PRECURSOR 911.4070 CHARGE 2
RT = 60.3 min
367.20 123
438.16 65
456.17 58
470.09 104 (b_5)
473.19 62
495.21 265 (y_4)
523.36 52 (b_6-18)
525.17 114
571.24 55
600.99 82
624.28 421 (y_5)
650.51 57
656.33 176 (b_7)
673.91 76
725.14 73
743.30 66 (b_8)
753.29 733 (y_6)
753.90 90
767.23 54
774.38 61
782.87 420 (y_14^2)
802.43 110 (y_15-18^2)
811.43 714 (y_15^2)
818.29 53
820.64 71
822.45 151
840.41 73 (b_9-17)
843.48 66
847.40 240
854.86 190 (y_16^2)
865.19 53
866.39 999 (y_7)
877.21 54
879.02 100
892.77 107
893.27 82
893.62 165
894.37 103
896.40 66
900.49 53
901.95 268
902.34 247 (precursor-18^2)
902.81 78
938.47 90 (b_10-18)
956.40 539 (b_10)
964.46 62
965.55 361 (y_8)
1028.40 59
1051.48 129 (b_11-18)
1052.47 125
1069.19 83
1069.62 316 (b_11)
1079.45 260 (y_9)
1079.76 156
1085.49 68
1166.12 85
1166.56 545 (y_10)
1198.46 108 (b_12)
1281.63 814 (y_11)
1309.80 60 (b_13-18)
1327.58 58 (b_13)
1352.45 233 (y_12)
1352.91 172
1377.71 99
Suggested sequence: ISGPDADSNVIEEC[Carbamidomethyl]TSK
Confidence in the match: very strong
Modified residues: carbamidomethylation on C14; Theoretical neutral mass: 1820.8098 Da; Error: -5.7 ppm; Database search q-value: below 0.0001; Protein: Uncharacterized protein (AB1Y20_001363, A0AB34KCC6); Organism: Prymnesium parvum; Order not shown by the fragments: P4-D5, C14-K17

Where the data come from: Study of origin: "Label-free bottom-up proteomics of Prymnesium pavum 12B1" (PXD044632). Species sampled: Prymnesium parvum. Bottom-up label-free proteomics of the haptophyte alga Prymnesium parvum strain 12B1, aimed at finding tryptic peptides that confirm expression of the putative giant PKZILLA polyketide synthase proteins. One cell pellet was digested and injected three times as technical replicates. Sample conditions: strain: 12B1; material: lyophilized cell pellet; extract: tryptic peptides (urea/SDS lysate). Protease used: trypsin. Run on Orbitrap Fusion, fragmented with CID. Low-resolution MS/MS; allow 0.5 m/z on fragment masses.